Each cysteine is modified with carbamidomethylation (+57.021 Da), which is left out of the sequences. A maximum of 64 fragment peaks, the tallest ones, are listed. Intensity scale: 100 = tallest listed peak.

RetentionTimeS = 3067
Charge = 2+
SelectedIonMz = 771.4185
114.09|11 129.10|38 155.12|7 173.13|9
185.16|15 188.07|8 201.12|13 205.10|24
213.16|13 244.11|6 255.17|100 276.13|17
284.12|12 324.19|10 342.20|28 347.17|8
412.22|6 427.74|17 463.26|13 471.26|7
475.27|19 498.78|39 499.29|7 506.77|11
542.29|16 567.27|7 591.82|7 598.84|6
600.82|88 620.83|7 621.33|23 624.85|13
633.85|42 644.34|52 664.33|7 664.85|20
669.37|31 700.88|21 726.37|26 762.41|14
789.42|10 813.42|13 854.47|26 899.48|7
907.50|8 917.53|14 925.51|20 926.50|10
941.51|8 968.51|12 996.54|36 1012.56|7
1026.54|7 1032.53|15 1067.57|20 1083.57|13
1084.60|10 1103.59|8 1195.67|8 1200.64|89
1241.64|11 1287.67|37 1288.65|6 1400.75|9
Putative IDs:
  [Acetyl]-VLSPADKTNVKAAW, almost certain, 99%
Modifications: acetylation on the N-terminus; Elemental formula: C70H112N18O21; Calculated monoisotopic mass: 1540.8249 Da; Precursor mass error: -1.6 ppm; Intensity explained: 63%
Ion assignments: y_1 (205.10) | y_2 (276.13) | y_3 (347.17) | y_4 (475.27) | y_7 (789.42) | y_8 (917.53) | y_10 (1103.59) | y_11 (1200.64) | y_11²⁺ (600.82) | y_12 (1287.67) | y_12²⁺ (644.34) | y_13 (1400.75) | y_13²⁺ (700.88) | b_2 (255.17) | b_3 (342.20) | b_8 (854.47) | b_8²⁺ (427.74) | b_9 (968.51) | b_10 (1067.57) | b_11 (1195.67) | b_12²⁺ (633.85) | b_13²⁺ (669.37) | y_11-H2O²⁺ (591.82) | b_3-H2O (324.19) | b_12-H2O²⁺ (624.85) | a_1 (114.09) | precursor-H2O²⁺ (762.41) | int. LS-CO (173.13) | int. LS (201.12) | int. PAD (284.12) | int. PADK (412.22)

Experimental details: Organism of origin: Homo sapiens. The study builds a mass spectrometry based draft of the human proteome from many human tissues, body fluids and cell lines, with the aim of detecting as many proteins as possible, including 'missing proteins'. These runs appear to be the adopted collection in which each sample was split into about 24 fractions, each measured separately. The data were collected using HCD fragmentation.